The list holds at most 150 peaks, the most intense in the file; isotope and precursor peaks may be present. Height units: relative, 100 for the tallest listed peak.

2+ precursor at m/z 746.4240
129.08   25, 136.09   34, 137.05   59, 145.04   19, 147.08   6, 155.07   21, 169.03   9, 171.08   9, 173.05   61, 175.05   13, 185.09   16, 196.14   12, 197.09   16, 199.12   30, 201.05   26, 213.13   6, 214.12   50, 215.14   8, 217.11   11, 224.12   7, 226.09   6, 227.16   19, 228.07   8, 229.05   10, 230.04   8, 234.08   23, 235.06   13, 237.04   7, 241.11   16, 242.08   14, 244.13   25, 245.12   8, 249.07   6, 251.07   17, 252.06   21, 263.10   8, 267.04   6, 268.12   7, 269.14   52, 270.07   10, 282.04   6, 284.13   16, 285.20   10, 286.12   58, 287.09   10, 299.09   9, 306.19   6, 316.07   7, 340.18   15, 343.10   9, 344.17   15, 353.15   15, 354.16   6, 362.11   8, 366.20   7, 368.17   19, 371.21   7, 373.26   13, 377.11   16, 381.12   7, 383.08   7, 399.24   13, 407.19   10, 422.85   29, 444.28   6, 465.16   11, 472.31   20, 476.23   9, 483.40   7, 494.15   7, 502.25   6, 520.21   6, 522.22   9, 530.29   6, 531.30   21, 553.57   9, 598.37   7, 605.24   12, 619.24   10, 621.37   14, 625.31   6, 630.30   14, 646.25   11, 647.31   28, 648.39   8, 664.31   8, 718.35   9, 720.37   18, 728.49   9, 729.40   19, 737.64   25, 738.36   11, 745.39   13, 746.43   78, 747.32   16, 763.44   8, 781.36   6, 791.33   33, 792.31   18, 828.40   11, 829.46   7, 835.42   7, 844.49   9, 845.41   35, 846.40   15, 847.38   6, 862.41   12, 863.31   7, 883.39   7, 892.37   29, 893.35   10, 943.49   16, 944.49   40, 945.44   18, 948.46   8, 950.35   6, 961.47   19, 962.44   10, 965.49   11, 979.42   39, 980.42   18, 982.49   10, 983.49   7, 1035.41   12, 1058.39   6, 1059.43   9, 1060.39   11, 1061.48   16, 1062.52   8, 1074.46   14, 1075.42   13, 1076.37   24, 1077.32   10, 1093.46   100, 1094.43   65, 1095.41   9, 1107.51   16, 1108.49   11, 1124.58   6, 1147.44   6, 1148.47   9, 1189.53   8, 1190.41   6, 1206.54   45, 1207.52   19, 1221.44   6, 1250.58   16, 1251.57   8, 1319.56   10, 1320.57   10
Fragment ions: {"137.05": "y1-H2O", "269.14": "y2", "214.12": "a2", "944.49": "b9-NH3", "845.41": "b8-NH3", "136.09": "imm Y", "647.31": "b6-NH3", "737.64": "p-H2O(2+)", "155.07": "y1", "531.30": "y4", "961.47": "b9", "729.40": "y6", "368.17": "y3", "945.44": "b9-NH3+i", "251.07": "y2-H2O", "1250.58": "y11", "943.49": "b9-H2O", "1107.51": "b10-NH3", "846.40": "b8-NH3+i", "630.30": "y5", "862.41": "b8", "965.49": "y8", "828.40": "y7", "1108.49": "b10-NH3+i", "646.25": "b6-H2O", "962.44": "b9+i", "299.09": "b3", "844.49": "b8-H2O", "1251.57": "y11+i", "648.39": "b6-NH3+i", "664.31": "b6", "763.44": "b7", "863.31": "b8+i", "829.46": "y7+i", "381.12": "b4-NH3", "224.12": "b2-H2O", "483.40": "y8(2+)", "282.04": "b3-NH3", "1124.58": "b10"}
Leading candidate: QIGVEHVVVYVNK(+8) 99%
Modified residues: a heavy SILAC label on K13
Protein: Elongation factor Tu, mitochondrial (TUFM, P49411)
Position in protein: 173-185
Organism: Homo sapiens
Neutral mass: 1490.833 Da
Order not fixed by the main ion series: Q1-I2, V4-E5

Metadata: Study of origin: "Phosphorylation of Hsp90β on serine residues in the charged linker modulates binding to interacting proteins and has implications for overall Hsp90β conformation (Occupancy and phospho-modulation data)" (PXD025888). The sample was taken from Homo sapiens. MS instrument: Orbitrap Fusion. Expect fragment mass errors of up to 0.5 m/z.